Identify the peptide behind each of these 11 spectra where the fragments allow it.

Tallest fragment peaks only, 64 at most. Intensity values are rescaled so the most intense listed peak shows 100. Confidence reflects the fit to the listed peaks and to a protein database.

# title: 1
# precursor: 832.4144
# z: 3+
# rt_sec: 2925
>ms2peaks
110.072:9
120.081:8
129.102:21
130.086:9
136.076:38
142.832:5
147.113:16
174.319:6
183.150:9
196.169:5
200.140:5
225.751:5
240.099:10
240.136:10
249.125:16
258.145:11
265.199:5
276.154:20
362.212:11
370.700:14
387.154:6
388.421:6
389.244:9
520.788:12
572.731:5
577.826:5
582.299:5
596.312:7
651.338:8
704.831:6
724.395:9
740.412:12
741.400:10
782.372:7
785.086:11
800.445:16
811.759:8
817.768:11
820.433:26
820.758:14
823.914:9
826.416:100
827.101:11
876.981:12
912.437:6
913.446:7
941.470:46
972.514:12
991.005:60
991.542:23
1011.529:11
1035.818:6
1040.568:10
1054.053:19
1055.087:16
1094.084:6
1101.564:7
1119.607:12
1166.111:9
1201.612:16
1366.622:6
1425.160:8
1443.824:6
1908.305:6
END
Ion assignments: y1 147.113, y2 276.154, y3 389.244, y8 1040.568, y8²⁺ 520.788, y15²⁺ 941.470, y16²⁺ 991.005, b3 387.154, y1-H2O 129.102, y1-NH3 130.086, y2-H2O 258.145, b2-H2O 240.099, b4-H2O²⁺ 249.125, b5-H2O 596.312, b18-H2O²⁺ 1101.564, precursor-H2O³⁺ 826.416, imm F 120.081, imm Y 136.076
Putative IDs:
1. (ac)-TNEKVELQELNDRFANYIEK [high]
Mods: acetylation on the N-terminus
Chemical formula: C109H171N29O38
Explained intensity: 48%
Observed mass: 2494.221 Da
Order taken from the database: T1-E3, E6-D12, R13-Y17

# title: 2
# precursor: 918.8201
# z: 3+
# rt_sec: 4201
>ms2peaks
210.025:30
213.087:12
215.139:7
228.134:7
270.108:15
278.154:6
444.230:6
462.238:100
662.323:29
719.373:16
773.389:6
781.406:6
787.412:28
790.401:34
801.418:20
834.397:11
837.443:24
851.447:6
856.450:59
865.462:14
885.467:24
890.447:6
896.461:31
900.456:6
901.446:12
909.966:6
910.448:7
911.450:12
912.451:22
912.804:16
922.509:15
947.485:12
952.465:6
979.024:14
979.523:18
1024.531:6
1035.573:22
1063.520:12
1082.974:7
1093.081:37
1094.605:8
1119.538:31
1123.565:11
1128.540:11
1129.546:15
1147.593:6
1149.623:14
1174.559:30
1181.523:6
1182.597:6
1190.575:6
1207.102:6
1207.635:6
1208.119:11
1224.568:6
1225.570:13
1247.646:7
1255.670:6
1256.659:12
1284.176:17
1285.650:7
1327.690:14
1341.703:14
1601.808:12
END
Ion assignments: y2 278.154, y4 462.238, y7 719.373, y8 834.397, y9 947.485, y11 1119.538, y16 1601.808, y16²⁺ 801.418, y17²⁺ 865.462, y19²⁺ 979.024, y20²⁺ 1035.573, y21²⁺ 1093.081, y22²⁺ 1149.623, y24²⁺ 1255.670, y24³⁺ 837.443, y25²⁺ 1284.176, y26²⁺ 1327.690, y26³⁺ 885.467, b9 911.450, b10 1024.531, y4-H2O 444.230, y17-H2O²⁺ 856.450, precursor-NH3³⁺ 912.804, internal-PD 213.087, internal-LN 228.134, internal-GPD 270.108, b9+i 912.451, y19²⁺+i 979.523
Putative IDs:
1. VSGPDLDLNLKGPSLKGDLDASVPSMK via the M+1 peak [high]
Mods: none
Chemical formula: C119H201N31O41S
Explained intensity: 57%
Observed mass: 2753.438 Da (M+1 peak)
Order taken from the database: P4-D5, G12-K16, G17-D18, A21-V23, P24-S25, M26-K27

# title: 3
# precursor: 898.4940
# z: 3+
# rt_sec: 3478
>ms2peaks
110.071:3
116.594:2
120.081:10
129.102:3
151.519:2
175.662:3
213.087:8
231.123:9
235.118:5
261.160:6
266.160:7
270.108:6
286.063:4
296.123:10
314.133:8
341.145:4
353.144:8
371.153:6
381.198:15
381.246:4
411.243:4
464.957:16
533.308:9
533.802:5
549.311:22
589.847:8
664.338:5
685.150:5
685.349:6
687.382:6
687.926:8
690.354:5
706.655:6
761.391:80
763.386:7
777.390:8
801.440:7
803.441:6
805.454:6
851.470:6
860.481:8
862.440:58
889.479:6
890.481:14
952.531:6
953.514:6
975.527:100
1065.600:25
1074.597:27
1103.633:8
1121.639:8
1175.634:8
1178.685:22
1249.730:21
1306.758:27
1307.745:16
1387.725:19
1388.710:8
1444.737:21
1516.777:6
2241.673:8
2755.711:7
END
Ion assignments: y4 549.311, y5 664.338, y6 761.391, y6²⁺ 381.198, y7 862.440, y8 975.527, y9 1074.597, y10 1175.634, y12 1387.725, y13 1444.737, b2 266.160, b7 805.454, b8 952.531, b9 1065.600, b9²⁺ 533.308, b10 1178.685, b10²⁺ 589.847, b11 1249.730, b12 1306.758, y12-H2O²⁺ 685.349, b15-H2O²⁺ 801.440, b16-NH3²⁺ 851.470, internal-PD 213.087, internal-HP 235.118, internal-LF 261.160, internal-GPD 270.108, internal-PDT-H2O 296.123, internal-PDT 314.133, internal-AGPD 341.145, internal-GPDT 371.153, imm H 110.071, imm F 120.081
Putative IDs:
1. KHPLDTLFLLAGPDTVLTPDFLNR [very high]
Mods: none
Chemical formula: C125H197N31O35
Explained intensity: 73%
Observed mass: 2692.460 Da
Order taken from the database: K1-H2, P3-L7, P13-D14, F21-R24

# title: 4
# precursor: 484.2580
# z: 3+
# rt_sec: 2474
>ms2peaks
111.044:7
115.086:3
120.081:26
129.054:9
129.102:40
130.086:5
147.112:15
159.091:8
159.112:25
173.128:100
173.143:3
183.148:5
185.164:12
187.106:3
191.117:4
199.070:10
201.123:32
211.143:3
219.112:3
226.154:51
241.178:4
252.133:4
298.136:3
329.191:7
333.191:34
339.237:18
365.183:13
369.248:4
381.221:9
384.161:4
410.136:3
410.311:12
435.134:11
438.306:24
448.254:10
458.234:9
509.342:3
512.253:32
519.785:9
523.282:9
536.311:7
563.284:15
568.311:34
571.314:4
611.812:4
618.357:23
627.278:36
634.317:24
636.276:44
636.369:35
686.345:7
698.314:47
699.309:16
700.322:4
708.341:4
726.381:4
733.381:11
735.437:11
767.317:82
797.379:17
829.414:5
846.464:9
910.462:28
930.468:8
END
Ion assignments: y1 147.112, y3 365.183, y4 512.253, y5 627.278, y6 698.314, y7 797.379, y8 910.462, y9²⁺ 519.785, y10²⁺ 568.311, y1-H2O 129.102, y1-NH3 130.086, y2-NH3 201.123, y4-CH4SO 448.254, y5-CH4SO 563.284, y6-CH4SO 634.317, y7-CH4SO 733.381, y8-CH4SO 846.464, y10-CH4SO²⁺ 536.311, b2-H2O 199.070, b3-H2O 298.136, b5-H2O 523.282, b6-H2O 636.369, b7-H2O 735.437, internal-PKL 339.237, internal-DFM(ox) 410.136, internal-VPKL 438.306, internal-PKLVA 509.342, imm F 120.081
Putative IDs:
1. ESVPKLVADFM(ox)AK [very high]
Mods: oxidation on M11
Chemical formula: C65H107N15O20S
Explained intensity: 49%
Observed mass: 1449.752 Da
Order taken from the database: E1-V3, M11-A12

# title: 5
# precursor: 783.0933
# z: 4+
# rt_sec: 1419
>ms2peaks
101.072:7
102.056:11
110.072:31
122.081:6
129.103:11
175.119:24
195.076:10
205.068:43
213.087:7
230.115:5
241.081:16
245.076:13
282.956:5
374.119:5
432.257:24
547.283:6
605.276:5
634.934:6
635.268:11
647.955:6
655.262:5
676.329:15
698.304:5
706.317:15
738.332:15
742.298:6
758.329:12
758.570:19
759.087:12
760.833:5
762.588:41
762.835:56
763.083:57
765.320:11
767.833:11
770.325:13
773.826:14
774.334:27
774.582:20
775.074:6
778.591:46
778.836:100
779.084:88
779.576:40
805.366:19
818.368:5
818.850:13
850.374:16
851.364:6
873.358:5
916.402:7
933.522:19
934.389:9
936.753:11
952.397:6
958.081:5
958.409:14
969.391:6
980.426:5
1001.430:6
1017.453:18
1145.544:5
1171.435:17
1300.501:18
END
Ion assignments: y1 175.119, y3 432.257, y4 547.283, y5 676.329, y6 805.366, y9²⁺ 605.276, y11²⁺ 738.332, y13²⁺ 850.374, y15³⁺ 647.955, y23³⁺ 958.081, y7-H2O 916.402, y8-CH4SO 1017.453, y9-CH4SO 1145.544, y13-CH4SO²⁺ 818.368, b2-NH3 241.081, b5-NH3 655.262, b8-NH3 969.391, b10-NH3 1171.435, b11-NH3 1300.501, b14-H2O²⁺ 818.850, b16-NH3²⁺ 952.397, a1 101.072, a2 230.115, precursor-H2O⁴⁺ 778.591, precursor-NH3⁴⁺ 778.836, internal-EED 374.119, imm E 102.056, imm H 110.072, precursor-NH3⁴⁺+i 779.084, y23³⁺+i 958.409
Putative IDs:
1. QEEEREQGSDEISHHEKM(ox)EEEDKER [high]
Mods: oxidation on M18
Chemical formula: C123H193N39O55S
Explained intensity: 51%
Observed mass: 3128.344 Da
Order taken from the database: Q1-E2, E3-D10, E11-I12, S13-H14, H15-E16, K17-E19, K23-E24

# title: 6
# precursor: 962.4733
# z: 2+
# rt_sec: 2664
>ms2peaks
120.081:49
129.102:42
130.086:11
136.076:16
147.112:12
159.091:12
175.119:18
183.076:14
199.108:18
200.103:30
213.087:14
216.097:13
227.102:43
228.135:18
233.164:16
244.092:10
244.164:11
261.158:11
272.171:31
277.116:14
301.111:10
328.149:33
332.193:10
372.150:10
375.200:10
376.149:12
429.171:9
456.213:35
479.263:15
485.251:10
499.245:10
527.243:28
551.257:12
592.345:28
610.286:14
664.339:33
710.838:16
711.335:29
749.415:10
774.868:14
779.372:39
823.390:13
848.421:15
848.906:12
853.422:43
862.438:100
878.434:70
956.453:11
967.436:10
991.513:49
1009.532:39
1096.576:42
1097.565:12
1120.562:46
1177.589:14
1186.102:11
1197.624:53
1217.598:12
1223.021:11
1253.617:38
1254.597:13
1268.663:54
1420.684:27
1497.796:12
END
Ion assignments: y1 147.112, y3 332.193, y4 479.263, y5 592.345, y10 1096.576, y11 1197.624, y12 1268.663, y16²⁺ 862.438, b2 200.103, b5 527.243, y1-H2O 129.102, y1-NH3 130.086, y16-H2O²⁺ 853.422, b2-NH3 183.076, internal-PET 328.149, internal-LFN 375.200, imm F 120.081
Putative IDs:
1. AQPETQATSFGNVLFNAK via the M+1 peak [moderate]
2. AQPETQ(deam)ATSFGNVLFNAK [very low]
Either deamidation, or the instrument picked a heavier isotope.
Observed mass: 1922.932 Da (M+1 peak)

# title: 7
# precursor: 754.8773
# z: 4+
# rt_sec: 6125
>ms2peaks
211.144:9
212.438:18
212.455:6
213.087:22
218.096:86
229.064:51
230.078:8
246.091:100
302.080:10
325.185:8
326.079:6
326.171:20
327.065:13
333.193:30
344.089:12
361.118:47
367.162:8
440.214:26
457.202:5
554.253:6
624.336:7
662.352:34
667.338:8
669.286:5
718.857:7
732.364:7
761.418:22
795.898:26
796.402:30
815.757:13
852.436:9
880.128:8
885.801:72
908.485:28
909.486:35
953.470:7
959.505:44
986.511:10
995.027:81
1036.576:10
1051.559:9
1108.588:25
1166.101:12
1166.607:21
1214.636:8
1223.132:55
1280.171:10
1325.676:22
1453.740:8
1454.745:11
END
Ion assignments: y2 333.193, y5 662.352, y6 761.418, y7 908.485, y8 1036.576, y11 1325.676, y12 1453.740, y13²⁺ 795.898, y14²⁺ 852.436, y16²⁺ 959.505, y17²⁺ 995.027, y18²⁺ 1051.559, y19²⁺ 1108.588, y20²⁺ 1166.101, y21²⁺ 1223.132, y21³⁺ 815.757, y23³⁺ 885.801, b2 246.091, b3 361.118, y12-NH3²⁺ 718.857, y17-NH3²⁺ 986.511, b2-NH3 229.064, b3-NH3 344.089, a2 218.096, internal-PL 211.144, internal-DP 213.087, internal-ND 230.078, internal-PLN 325.185, internal-DPL 326.171, internal-DPLN 440.214, internal-LNDN 457.202, internal-PLNDN 554.253, internal-PLNDNI 667.338, y13²⁺+i 796.402, y7+i 909.486, y20²⁺+i 1166.607, y12+i 1454.745
Putative IDs:
1. NMDPLNDNIATLLHQSSDKFVSELWK via the M+1 peak [high]
Mods: none
Chemical formula: C133H207N35O43S
Explained intensity: 90%
Observed mass: 3015.480 Da (M+1 peak)
Order taken from the database: N1-M2, P4-L5, T11-L12, S16-D18, S22-L24, W25-K26

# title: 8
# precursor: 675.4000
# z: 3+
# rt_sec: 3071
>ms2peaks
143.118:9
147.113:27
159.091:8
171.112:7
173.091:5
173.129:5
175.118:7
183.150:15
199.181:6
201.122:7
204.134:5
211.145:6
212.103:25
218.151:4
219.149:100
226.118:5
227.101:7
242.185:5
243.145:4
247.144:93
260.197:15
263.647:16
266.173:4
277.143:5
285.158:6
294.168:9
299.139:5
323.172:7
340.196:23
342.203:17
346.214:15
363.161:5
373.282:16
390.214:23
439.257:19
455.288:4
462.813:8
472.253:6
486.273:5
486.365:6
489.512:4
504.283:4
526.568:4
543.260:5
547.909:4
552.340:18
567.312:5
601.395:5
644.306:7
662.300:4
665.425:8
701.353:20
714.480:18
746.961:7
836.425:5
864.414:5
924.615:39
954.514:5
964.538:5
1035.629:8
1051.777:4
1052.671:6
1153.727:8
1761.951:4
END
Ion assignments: y1 147.113, y2 260.197, y3 373.282, y4 486.365, y5 601.395, y6 714.480, y8 924.615, y8²⁺ 462.813, y9 1052.671, y10 1153.727, y13²⁺ 746.961, b2 247.144, b3 346.214, y2-H2O 242.185, y9-NH3 1035.629, b9-H2O 954.514, a2 219.149, internal-VA-CO 143.118, internal-VA 171.112, internal-PI-CO 183.150, internal-PI 211.145, internal-PN 212.103, internal-QP 226.118, internal-NK 243.145, internal-PNK 340.196, internal-ILD 342.203, internal-PILD 439.257, internal-ILDI 455.288, internal-NKTQ 472.253, internal-PILDI 552.340, internal-PILDIL 665.425
Putative IDs:
1. VFVAN(deam)PNKTQPILDILLK [high]
2. VFVANPNKTQPILDILLK via the M+1 peak [very low]
Either deamidation, or the instrument picked a heavier isotope.
Mods: deamidation on N5
Chemical formula: C95H158N22O26
Explained intensity: 72%
Observed mass: 2023.178 Da
Order taken from the database: V1-F2, A4-N5, P6-K8, P11-I12

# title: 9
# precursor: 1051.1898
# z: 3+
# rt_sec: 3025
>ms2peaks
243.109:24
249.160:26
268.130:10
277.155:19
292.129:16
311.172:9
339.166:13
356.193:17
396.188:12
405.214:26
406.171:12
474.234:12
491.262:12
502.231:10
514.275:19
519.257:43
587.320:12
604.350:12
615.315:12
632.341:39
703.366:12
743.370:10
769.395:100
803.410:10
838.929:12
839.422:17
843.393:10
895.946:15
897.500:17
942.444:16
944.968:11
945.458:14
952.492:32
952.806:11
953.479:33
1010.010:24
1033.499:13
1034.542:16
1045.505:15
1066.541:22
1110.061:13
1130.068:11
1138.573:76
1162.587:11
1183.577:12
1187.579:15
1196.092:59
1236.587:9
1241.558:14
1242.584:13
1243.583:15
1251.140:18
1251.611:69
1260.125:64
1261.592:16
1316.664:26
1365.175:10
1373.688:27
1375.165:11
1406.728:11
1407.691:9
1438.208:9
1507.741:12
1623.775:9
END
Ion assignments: y5 514.275, y8 769.395, y9 897.500, y10 1034.542, y14²⁺ 703.366, y16²⁺ 803.410, y17²⁺ 838.929, y18²⁺ 895.946, y19²⁺ 952.492, y20²⁺ 1010.010, y21²⁺ 1066.541, y22²⁺ 1110.061, y23²⁺ 1138.573, y24²⁺ 1196.092, y25²⁺ 1260.125, y26²⁺ 1316.664, y27²⁺ 1373.688, b2 277.155, b3 405.214, b4 519.257, b5 632.341, y23-NH3²⁺ 1130.068, y24-NH3²⁺ 1187.579, y25-NH3²⁺ 1251.611, y27-NH3²⁺ 1365.175, b4-NH3 502.231, b5-NH3 615.315, b6-NH3 743.370, a2 249.160, a4 491.262, a5 604.350, internal-QN 243.109, internal-YQ 292.129, internal-QNI 356.193, internal-YQN 406.171
Putative IDs:
1. IYQNIQDGSLDLNAAESGVQHKPSAPQGGR via the M+1 peak [high]
Mods: none
Chemical formula: C133H212N42O47
Explained intensity: 71%
Observed mass: 3150.548 Da (M+1 peak)
Order taken from the database: I1-Y2, A15-E16, S17-Q20, P23-A25, P26-R30

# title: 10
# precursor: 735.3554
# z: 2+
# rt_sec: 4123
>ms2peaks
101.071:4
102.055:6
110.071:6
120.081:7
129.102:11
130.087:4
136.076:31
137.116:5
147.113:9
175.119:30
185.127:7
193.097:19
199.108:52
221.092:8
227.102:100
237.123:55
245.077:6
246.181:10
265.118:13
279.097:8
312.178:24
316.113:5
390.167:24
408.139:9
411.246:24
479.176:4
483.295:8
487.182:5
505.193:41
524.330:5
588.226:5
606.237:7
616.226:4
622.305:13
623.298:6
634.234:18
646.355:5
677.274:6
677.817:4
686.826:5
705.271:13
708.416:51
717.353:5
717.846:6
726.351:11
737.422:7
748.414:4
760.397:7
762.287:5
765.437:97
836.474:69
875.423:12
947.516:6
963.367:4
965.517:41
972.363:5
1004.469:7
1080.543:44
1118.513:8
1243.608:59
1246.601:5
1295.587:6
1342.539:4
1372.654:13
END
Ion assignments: y1 175.119, y2 312.178, y3 411.246, y4 524.330, y6 708.416, y7 765.437, y8 836.474, y9 965.517, y10 1080.543, y11 1243.608, y11²⁺ 622.305, y12 1372.654, y12²⁺ 686.826, b2 227.102, b3 390.167, b4 505.193, b5 634.234, b6 705.271, b7 762.287, b12 1295.587, y7-NH3 748.414, y12-H2O²⁺ 677.817, b4-H2O 487.182, b5-H2O 616.226, a2 199.108, a5 606.237, a6 677.274, precursor-H2O²⁺ 726.351, internal-DE 245.077, internal-YD 279.097, internal-DEA 316.113, internal-EYD 408.139, internal-YDEA 479.176, imm E 102.055, imm H 110.071, imm Y 136.076
Putative IDs:
1. PEYDEAGPSIVHR [very high]
Mods: none
Chemical formula: C64H96N18O22
Explained intensity: 77%
Observed mass: 1468.696 Da
Order taken from the database: P8-S9

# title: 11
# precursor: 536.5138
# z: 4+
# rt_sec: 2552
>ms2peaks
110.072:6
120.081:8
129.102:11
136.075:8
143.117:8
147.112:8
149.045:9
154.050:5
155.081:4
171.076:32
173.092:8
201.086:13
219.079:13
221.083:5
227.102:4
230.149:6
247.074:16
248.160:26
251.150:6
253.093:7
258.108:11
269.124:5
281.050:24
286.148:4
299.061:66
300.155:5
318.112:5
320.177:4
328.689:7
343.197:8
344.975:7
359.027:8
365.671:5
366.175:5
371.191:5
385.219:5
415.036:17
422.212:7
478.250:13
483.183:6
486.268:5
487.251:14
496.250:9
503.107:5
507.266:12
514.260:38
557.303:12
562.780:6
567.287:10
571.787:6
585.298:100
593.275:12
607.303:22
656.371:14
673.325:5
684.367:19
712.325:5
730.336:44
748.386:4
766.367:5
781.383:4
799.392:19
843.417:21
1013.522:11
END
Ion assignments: y1 147.112, y2 248.160, y4 478.250, y5 593.275, y6 730.336, y6²⁺ 365.671, y7 843.417, y7²⁺ 422.212, y9 1013.522, y9²⁺ 507.266, y10²⁺ 571.787, y11²⁺ 607.303, b2 286.148, b3 385.219, b4 514.260, b5 585.298, b6 684.367, b7 799.392, y1-H2O 129.102, y2-H2O 230.149, y6-H2O 712.325, y10-H2O²⁺ 562.780, b2-NH3 269.124, b4-H2O 496.250, b5-H2O 567.287, b7-H2O 781.383, a4 486.268, a5 557.303, a6 656.371, internal-EA-CO 173.092, internal-EA 201.086, internal-N(deam)M-CO 219.079, internal-N(deam)M 247.074, internal-IH 251.150, internal-HD 253.093, internal-AEG 258.108, internal-VEA 300.155, internal-N(deam)MA 318.112, internal-IHD 366.175, internal-AEGI 371.191, internal-HDTE 483.183, imm H 110.072
Putative IDs:
1. ERVEAVN(deam)MAEGIIHDTETK [very high]
Mods: deamidation on N7
Chemical formula: C89H147N25O34S
Explained intensity: 69%
Observed mass: 2142.026 Da
Order taken from the database: E1-R2, G11-I12, T16-E17

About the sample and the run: Sample from Homo sapiens. Peptides were produced with trypsin as the protease. Dissociation method: HCD.